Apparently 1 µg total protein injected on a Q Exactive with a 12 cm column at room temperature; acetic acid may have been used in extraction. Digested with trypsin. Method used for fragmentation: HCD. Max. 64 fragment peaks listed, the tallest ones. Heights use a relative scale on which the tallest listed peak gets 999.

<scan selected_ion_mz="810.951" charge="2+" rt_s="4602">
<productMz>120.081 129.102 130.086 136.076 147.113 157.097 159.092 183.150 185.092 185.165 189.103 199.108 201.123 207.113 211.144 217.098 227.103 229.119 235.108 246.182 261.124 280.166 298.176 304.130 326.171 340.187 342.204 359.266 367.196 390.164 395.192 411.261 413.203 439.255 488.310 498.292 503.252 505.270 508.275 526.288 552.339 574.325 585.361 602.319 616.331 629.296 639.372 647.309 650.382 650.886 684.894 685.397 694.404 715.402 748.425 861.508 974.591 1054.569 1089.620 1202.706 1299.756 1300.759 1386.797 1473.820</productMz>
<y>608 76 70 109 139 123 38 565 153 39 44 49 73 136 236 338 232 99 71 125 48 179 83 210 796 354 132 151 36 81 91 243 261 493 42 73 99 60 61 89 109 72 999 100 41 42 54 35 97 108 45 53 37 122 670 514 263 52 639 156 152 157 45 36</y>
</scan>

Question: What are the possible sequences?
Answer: FSSPIDIIYPELVK (0.99)

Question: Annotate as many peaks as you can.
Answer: Imm-F = 120.08; y1-H2O = 129.10; y1-NH3 = 130.09; Imm-Y = 136.08; y1 = 147.11; int SP-CO = 157.10; int PI-CO = 183.15; int SP = 185.09; int PE-CO = 199.11; int ID-CO = 201.12; a2 = 207.11; int PI = 211.14; b2-H2O = 217.10; int PE = 227.10; int ID = 229.12; b2 = 235.11; y2 = 246.18; int YP = 261.12; int SPI-H2O = 280.17; int SPI = 298.18; b3-H2O = 304.13; int PID = 326.17; int PEL = 340.19; int IDI = 342.20; y3 = 359.27; int YPE = 390.16; int SPID = 413.20; int PIDI = 439.26; y4 = 488.31; int IYPE = 503.25; int DIIY = 505.27; int PIDII = 552.34; y5 = 585.36; b6-H2O = 629.30; b6 = 647.31; y11²⁺ = 650.38; y11²⁺ isotope = 650.89; y12-H2O²⁺ = 684.89; y12-H2O²⁺ isotope = 685.40; int PIDIIY = 715.40; y6 = 748.43; y7 = 861.51; y8 = 974.59; y9 = 1089.62; y10 = 1202.71; y11 = 1299.76; y11 isotope = 1300.76; y12 = 1386.80; y13 = 1473.82

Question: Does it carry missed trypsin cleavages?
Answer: The peptide contains none.

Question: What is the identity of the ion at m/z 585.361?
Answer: The peak at m/z 585.361 is the ion y5, which here means the last 5 residues (PELVK), charge 1+.

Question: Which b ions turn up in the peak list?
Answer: b2 and b6.

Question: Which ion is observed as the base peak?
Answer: Ion y5 is the peak at m/z 585.361: the last 5 residues (PELVK), charge 1+.